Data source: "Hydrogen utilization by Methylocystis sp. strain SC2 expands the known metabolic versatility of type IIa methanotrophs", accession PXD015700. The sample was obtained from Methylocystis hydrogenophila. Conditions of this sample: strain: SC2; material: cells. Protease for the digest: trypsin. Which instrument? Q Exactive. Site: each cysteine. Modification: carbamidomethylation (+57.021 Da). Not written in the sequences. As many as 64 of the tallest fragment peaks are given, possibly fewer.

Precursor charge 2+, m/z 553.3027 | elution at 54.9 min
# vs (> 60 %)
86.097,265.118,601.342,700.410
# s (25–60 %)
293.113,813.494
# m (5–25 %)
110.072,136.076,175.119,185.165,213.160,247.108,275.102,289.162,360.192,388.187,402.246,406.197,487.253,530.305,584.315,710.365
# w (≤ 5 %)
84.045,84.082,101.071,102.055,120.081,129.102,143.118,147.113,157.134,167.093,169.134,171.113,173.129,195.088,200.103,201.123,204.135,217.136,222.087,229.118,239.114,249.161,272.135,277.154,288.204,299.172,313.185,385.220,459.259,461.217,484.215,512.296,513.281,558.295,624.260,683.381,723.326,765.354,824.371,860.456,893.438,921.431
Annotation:
601.342,y5
86.097,imm L/I
265.118,a2
700.410,y6
293.113,b2
813.494,y7
530.305,y4
388.187,b3-H2O
185.165,int(LV-CO)
136.076,imm Y
402.246,y3
175.119,y1
406.197,b3
275.102,b2-H2O
289.162,y2
213.160,int(LV)
584.315,y5-NH3
487.253,b4-H2O
272.135,y2-NH3
171.113,int(VA)
84.045,imm E-H2O
200.103,int(AQ)
102.055,a1
143.118,int(VA-CO)
249.161,int(YL-CO)
513.281,y4-NH3
558.295,b5-H2O
277.154,int(YL)
385.220,y3-NH3
683.381,y6-NH3
101.071,imm Q
299.172,int(VAQ)
512.296,y4-H2O
313.185,int(AQL)
Candidates, best first:
1. EYLVAQLNR | 0.99
Mods: none | Molecular formula: C49H80N14O15 | Error: -1.7 ppm | Intensity explained: 83% | Bond coverage: 7 of 8 | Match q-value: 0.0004 | Precursor neutral mass: 1104.591 Da | Stretches of unproven order: E1-Y2